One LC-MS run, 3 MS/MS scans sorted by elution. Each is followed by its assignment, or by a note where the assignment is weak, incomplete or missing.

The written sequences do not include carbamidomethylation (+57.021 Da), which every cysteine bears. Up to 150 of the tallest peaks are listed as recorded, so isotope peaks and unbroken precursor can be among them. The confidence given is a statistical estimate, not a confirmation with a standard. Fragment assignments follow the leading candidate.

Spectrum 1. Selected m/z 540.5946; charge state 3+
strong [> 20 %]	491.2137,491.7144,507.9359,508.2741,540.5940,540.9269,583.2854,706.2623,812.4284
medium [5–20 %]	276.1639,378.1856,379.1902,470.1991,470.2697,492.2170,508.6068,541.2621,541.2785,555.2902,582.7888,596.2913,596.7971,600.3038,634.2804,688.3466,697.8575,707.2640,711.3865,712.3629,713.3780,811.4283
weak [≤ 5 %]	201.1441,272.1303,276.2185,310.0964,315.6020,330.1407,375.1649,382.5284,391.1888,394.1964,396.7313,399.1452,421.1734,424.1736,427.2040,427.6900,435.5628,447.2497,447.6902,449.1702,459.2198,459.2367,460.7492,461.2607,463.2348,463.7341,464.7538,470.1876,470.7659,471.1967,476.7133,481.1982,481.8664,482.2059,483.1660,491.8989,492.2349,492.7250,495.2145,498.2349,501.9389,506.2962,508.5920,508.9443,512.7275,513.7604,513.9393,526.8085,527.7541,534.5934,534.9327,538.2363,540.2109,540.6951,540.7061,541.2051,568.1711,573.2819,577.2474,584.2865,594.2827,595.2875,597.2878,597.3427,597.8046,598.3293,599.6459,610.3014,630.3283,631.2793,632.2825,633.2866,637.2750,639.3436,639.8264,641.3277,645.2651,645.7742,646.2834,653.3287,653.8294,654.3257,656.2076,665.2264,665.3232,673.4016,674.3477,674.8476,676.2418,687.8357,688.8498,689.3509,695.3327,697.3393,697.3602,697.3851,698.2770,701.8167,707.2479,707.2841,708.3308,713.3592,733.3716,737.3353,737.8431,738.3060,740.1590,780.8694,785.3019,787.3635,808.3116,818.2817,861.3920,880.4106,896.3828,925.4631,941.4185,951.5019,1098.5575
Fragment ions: 272.1303 = b2; 461.2607 = y8-H2O++; 463.2348 = b8-H3PO4++; 463.7341 = b8-H3PO4++ isotope; 470.1991 = b4-H3PO4; 470.2697 = y8++; 495.2145 = internal DEHL; 507.9359 = p-H3PO4+++; 508.2741 = p-H3PO4+++ isotope; 508.6068 = p-H3PO4+++ 2nd isotope; 508.9443 = p-H3PO4+++ 3rd isotope; 526.8085 = y9++; 527.7541 = b9-H3PO4++; 534.5934 = p-H2O+++; 534.9327 = p-H2O+++ isotope; 540.5940 = p+++; 540.9269 = p+++ isotope; 541.2621 = p+++ 2nd isotope; 568.1711 = b4; 583.2854 = b5-H3PO4; 584.2865 = b5-H3PO4 isotope; 596.2913 = b10-H3PO4++; 597.3427 = y5; 610.3014 = y10++; 645.2651 = b10++; 688.3466 = b12-H3PO4++; 688.8498 = b12-H3PO4++ isotope; 689.3509 = b12-H3PO4++ 2nd isotope; 695.3327 = y6-NH3; 701.8167 = b11++; 711.3865 = b6-H3PO4; 712.3629 = y6; 737.3353 = b12++; 737.8431 = b12++ isotope; 811.4283 = y7; 925.4631 = b8-H3PO4
Interpretation: RDES[Phospho]LKVDEHLAK, 99%
Protein's organism: Homo sapiens

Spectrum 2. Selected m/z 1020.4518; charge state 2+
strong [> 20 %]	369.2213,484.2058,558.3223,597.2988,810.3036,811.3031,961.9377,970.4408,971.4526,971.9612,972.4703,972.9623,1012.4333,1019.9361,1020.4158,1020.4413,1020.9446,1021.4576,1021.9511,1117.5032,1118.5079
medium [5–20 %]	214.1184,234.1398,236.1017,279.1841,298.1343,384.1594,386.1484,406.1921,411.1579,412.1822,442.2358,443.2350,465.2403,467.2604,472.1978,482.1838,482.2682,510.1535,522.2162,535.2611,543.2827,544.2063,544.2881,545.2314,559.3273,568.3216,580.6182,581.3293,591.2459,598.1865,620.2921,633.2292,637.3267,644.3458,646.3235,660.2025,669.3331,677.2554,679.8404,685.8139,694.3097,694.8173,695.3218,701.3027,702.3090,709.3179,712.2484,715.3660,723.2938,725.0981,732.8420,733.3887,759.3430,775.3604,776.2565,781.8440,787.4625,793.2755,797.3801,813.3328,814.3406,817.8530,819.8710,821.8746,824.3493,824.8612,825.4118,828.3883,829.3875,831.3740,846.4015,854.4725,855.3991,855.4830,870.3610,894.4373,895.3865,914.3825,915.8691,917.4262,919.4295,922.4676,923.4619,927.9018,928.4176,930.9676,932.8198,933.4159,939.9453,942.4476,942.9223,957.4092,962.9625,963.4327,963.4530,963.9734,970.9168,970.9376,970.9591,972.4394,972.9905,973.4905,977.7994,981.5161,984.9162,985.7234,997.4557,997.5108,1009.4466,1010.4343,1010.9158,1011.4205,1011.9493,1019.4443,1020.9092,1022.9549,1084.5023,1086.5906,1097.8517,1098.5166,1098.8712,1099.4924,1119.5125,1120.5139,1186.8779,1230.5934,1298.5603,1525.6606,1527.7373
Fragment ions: 214.1184 = b2; 234.1398 = y2; 442.2358 = y4; 484.2058 = b5-H3PO4; 510.1535 = internal NS[Phospho]LD; 543.2827 = y5; 597.2988 = b6-H3PO4; 644.3458 = y6; 677.2554 = b6-H2O; 793.2755 = b7-NH3; 810.3036 = b7; 811.3031 = b7 isotope; 825.4118 = b8-H3PO4; 828.3883 = y8-H2O; 846.4015 = y8; 870.3610 = y16++; 922.4676 = b9-H3PO4; 933.4159 = y9; 970.9168 = y18++; 971.4526 = p-H3PO4++; 971.9612 = p-H3PO4++ isotope; 972.4703 = p-H3PO4++ 2nd isotope; 1011.4205 = p-H2O++; 1011.9493 = p-NH3++; 1020.4413 = p++; 1020.9446 = p++ isotope; 1099.4924 = y11-H2O; 1117.5032 = y11; 1118.5079 = y11 isotope; 1119.5125 = y11 2nd isotope; 1120.5139 = y11 3rd isotope; 1230.5934 = y12; 1298.5603 = b13-H3PO4; 1527.7373 = y15-H3PO4
Interpretation: VNSNS[Phospho]LDLPSSSDTTHASK, 80%; VNS[Phospho]NSLDLPSSSDTTHASK, 20%
The site of the modification is ambiguous.
Protein's organism: Homo sapiens

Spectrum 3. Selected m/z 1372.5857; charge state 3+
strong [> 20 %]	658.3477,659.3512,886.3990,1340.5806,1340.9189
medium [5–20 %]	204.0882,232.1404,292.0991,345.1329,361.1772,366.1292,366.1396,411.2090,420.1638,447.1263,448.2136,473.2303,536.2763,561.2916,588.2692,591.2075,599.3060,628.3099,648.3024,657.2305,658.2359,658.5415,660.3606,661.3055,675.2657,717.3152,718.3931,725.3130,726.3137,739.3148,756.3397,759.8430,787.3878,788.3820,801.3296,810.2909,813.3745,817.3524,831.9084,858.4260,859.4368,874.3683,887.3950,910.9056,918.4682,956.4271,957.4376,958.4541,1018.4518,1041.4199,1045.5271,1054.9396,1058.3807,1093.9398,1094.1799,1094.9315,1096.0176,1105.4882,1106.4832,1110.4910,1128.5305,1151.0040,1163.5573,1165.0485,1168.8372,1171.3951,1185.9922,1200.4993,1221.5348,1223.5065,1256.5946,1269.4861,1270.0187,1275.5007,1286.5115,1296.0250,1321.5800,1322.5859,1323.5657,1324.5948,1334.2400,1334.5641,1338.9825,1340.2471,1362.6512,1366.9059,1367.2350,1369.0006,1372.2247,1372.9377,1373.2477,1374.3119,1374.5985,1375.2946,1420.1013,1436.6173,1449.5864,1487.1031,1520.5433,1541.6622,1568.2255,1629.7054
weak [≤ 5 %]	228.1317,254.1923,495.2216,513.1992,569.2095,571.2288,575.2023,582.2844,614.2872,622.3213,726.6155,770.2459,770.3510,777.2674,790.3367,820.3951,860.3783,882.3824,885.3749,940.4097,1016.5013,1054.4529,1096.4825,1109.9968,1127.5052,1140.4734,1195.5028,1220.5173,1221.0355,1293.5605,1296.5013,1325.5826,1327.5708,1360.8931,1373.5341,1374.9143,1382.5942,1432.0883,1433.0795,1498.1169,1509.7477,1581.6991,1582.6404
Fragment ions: 228.1317 = b2; 232.1404 = y2; 361.1772 = y3; 448.2136 = y4; 561.2916 = y5; 571.2288 = internal PSQEE; 658.3477 = y6; 659.3512 = y6 isotope; 660.3606 = y6 2nd isotope; 725.3130 = y13++; 739.3148 = b7-NH3; 756.3397 = b7; 770.3510 = y7-NH3; 787.3878 = y7; 858.4260 = y8; 859.4368 = y8 isotope; 885.3749 = b8; 910.9056 = y16++; 956.4271 = b9; 957.4376 = b9 isotope; 1018.4518 = y9; 1093.9398 = y19-NH3++; 1105.4882 = y10; 1106.4832 = y10 isotope; 1109.9968 = y20-H3PO4++; 1110.4910 = y20-H3PO4++ isotope; 1220.5173 = y11; 1223.5065 = y21++; 1286.5115 = y23-H2O++; 1321.5800 = y12; 1322.5859 = y12 isotope; 1324.5948 = y25-H3PO4++; 1334.5641 = y37+++; 1366.9059 = p-NH3+++; 1367.2350 = p-NH3+++ isotope; 1487.1031 = y27-NH3++
Interpretation: NLSPSQEEAGLEDGVSGEIS[Phospho]DTELEQTDSCAEPLSEGR, 40%; NLSPSQEEAGLEDGVS[Phospho]GEISDTELEQTDSCAEPLSEGR, 30%; NLSPSQEEAGLEDGVSGEISDT[Phospho]ELEQTDSCAEPLSEGR, 10%; NLSPSQEEAGLEDGVSGEISDTELEQT[Phospho]DSCAEPLSEGR, 10%; something unlisted, 10%
The site of the modification is ambiguous.
Protein's organism: Homo sapiens

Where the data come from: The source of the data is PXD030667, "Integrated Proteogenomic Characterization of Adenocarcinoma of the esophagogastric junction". Species of origin: Homo sapiens. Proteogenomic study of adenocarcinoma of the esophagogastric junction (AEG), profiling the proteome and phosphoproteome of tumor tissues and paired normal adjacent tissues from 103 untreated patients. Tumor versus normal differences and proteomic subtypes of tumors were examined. Peptides were generated by digestion with trypsin. Which instrument? autoflex.